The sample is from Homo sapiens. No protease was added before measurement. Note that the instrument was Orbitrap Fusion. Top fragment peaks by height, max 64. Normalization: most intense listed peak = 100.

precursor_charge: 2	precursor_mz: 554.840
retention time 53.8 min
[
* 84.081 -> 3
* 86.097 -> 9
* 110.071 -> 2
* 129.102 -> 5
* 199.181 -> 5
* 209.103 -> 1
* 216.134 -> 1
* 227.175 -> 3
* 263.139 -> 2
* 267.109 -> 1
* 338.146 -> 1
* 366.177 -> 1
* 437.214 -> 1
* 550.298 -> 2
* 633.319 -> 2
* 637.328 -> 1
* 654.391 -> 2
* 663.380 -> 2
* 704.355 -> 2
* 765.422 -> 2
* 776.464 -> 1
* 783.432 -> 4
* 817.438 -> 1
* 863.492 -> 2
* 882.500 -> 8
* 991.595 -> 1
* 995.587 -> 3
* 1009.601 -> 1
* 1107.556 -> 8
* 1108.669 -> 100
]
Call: LLVEHALSKV (99%)
Modifications: none
Molecular formula: C51H89N13O14
Explained intensity: 85%
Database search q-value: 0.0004
Protein's organism: Homo sapiens
Measured neutral mass: 1107.665 Da
Residues whose order the peaks leave open: H5-A6
Peaks accounted for: K-NH3 immonium = 84.08; L/I immonium = 86.10; H immonium = 110.07; a2 = 199.18; b2 = 227.18; int(EHA) = 338.15; int(VEH) = 366.18; int(VEHA) = 437.21; y6 = 654.39; b6 = 663.38; y7-H2O = 765.42; b7 = 776.46; y7 = 783.43; b8 = 863.49; y8 = 882.50; b9 = 991.60; y9 = 995.59; parent = 1108.67